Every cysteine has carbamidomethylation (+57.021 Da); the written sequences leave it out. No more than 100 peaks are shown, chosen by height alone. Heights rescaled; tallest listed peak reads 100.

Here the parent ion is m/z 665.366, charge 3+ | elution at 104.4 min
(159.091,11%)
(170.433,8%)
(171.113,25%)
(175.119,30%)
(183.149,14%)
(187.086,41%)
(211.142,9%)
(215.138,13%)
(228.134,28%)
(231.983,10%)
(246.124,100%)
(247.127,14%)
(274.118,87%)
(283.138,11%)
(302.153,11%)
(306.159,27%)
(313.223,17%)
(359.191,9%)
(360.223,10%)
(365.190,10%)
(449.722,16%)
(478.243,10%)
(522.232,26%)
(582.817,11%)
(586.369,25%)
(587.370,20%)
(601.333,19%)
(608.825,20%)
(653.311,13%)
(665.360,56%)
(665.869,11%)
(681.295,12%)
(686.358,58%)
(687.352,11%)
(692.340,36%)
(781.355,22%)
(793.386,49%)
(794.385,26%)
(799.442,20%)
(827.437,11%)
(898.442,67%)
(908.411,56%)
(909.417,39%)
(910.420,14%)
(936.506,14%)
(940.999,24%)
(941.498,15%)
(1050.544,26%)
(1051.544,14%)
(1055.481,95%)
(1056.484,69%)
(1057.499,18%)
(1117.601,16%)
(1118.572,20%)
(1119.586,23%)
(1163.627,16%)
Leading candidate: LGGLDYLVLNHIGGAPAGTR - 99%
Mods: none
Chemical formula: C89H144N26O26
Intensity explained: 24%
Backbone bonds with an ion: 10 of 19
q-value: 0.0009
From protein: Hydroxysteroid 11-beta-dehydrogenase 1-like protein (HSD11B1L, Q7Z5J1)
Residues: 105-124
Species: Homo sapiens
Residues whose order the peaks leave open: D5-V8, G13-T19
Peak identities: 686.358 = y(8)+, 665.360 = parent+++, 175.119 = y(1)+, 228.134 = b(3)+, 1050.544 = y(11)+, 171.113 = b(2)+, 940.999 = y(19)++, 799.442 = y(9)+, 1163.627 = y(12)+, 941.498 = y(19)++ 13C, 936.506 = y(10)+, 1051.544 = y(11)+ 13C, 283.138 = int GGAP, 827.437 = y(16)++, 365.190 = int LNH

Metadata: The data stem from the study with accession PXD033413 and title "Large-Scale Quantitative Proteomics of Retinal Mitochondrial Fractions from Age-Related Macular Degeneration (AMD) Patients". Species: Homo sapiens. Digest: trypsin. Instrument: Orbitrap Fusion Lumos.